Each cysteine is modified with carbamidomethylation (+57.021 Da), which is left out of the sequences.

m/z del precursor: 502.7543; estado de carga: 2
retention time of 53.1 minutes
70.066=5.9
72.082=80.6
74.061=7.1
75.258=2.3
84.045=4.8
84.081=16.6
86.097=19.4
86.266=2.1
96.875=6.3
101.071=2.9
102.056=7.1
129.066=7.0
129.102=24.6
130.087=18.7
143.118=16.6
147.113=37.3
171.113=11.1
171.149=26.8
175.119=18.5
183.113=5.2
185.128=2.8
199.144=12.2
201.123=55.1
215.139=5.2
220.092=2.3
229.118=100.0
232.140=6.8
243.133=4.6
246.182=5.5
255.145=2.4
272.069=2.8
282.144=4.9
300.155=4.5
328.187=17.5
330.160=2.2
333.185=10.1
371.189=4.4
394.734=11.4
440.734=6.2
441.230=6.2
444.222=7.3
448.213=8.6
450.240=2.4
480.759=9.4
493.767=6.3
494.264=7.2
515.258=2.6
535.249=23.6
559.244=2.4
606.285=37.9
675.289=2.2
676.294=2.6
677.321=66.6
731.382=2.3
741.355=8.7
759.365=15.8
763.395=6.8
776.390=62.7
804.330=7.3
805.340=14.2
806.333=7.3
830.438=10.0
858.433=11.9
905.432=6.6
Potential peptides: {"VEVAASDSAR": "very high, 99%"}
PTMs: none
Elemental formula: C40H69N13O17
Calculated mass: 1003.4934 Da
Precursor error: +0.6 ppm
Matched intensity: 59%
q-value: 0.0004
Precursor neutral mass: 1003.494 Da
Annotation: y1 at 175.119 | y3 at 333.185 | y4 at 448.213 | y5 at 535.249 | y6 at 606.285 | y7 at 677.321 | y8 at 776.390 | y9 at 905.432 | b2 at 229.118 | b3 at 328.187 | y7-H2O++ at 330.160 | a2 at 201.123 | internal-VA-CO at 143.118 | internal-VA at 171.113 | internal-EVA-H2O at 282.144 | internal-EVA at 300.155 | imm V at 72.082 | imm E-H2O at 84.045 | imm E at 102.056
Likely co-fragmented peptide: VVECAPDGR (2+), giving b2 at 199.144 | y2 at 232.140 | y4 at 444.222 | y5 at 515.258 | y6 at 675.289 | y7 at 804.330

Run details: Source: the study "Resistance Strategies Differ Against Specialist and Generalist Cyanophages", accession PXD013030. The study examines how naturally resistant marine Synechococcus cyanobacteria resist infection by specialist and generalist cyanophages, and whether resistance acts outside the cell (blocking entry) or inside it (arrest during infection). Proteomics was run on cyanobacterial cultures infected with cyanophages, plus an uninfected culture. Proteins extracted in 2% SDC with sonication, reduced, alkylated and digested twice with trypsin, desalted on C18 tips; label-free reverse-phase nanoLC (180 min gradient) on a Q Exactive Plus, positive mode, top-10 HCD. Experimental condition: organism: Synechococcus; treatment: cyanophage infection. Cleavage enzyme: trypsin. Fragmentation was carried out by HCD.